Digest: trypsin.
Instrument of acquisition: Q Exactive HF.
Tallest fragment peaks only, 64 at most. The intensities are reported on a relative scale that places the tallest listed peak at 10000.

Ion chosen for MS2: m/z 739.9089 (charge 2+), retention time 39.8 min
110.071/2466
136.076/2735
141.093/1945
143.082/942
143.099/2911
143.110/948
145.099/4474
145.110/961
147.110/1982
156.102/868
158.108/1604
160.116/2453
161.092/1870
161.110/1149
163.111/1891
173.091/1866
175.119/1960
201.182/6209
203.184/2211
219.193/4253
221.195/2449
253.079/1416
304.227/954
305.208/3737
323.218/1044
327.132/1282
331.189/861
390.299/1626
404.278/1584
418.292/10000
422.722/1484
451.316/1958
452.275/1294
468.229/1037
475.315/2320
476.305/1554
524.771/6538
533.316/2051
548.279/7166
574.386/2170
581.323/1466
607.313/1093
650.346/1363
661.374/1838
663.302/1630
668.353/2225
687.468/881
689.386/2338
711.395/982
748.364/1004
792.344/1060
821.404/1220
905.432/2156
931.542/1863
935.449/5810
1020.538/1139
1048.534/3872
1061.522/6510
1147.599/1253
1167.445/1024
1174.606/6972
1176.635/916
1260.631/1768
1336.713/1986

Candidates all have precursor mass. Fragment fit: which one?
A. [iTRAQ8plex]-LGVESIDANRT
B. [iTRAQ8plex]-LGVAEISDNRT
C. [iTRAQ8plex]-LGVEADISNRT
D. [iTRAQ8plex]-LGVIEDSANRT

D fits best.

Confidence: 99%
Assigned peaks: 418.292 b1, 548.279 y5, 1061.522 y10, 475.315 b2, 574.386 b3, 905.432 y8, 931.542 b6, 663.302 y6, 390.299 a1, 792.344 y7, 687.468 b4